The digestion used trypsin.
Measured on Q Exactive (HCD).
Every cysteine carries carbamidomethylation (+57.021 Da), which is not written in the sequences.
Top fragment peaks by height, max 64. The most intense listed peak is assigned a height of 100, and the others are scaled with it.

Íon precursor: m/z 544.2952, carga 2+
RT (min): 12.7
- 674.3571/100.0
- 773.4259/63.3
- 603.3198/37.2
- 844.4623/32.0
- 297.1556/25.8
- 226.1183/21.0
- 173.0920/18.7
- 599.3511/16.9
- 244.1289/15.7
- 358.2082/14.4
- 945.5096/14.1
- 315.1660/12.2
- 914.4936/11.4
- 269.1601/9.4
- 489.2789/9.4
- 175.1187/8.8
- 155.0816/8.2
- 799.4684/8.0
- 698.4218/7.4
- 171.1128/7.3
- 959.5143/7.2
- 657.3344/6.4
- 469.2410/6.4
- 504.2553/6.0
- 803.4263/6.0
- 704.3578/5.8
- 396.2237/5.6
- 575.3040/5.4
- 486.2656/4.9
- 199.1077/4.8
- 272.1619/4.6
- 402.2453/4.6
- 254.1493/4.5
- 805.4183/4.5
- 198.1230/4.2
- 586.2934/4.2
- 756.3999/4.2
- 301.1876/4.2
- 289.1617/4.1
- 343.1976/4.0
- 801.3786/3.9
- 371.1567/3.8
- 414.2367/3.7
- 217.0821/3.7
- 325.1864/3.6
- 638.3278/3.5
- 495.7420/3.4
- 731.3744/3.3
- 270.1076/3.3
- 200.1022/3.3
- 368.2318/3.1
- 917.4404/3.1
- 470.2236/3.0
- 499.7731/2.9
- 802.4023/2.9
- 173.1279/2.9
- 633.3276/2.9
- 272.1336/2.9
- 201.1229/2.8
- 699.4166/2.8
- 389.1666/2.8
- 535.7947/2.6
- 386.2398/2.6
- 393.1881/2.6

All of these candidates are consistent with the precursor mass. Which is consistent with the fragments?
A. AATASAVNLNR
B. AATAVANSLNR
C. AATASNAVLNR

AATAVANSLNR, candidate B.

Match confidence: 99%
Explained peaks: 155.0816 [internal AT-H2O], 171.1128 [internal AV], 173.0920 [internal AT], 173.1279 [internal SL-CO], 175.1187 [y1], 201.1229 [internal SL], 226.1183 [b3-H2O], 244.1289 [b3], 254.1493 [internal TAV-H2O], 272.1336 [y2-NH3], 272.1619 [internal TAV], 289.1617 [y2], 297.1556 [b4-H2O], 315.1660 [b4], 343.1976 [internal ATAV], 386.2398 [a5], 396.2237 [b5-H2O], 402.2453 [y3], 414.2367 [b5], 489.2789 [y4], 499.7731 [y10-H2O++], 586.2934 [y5-NH3], 603.3198 [y5], 657.3344 [y6-NH3], 674.3571 [y6], 756.3999 [y7-NH3], 773.4259 [y7], 844.4623 [y8], 945.5096 [y9]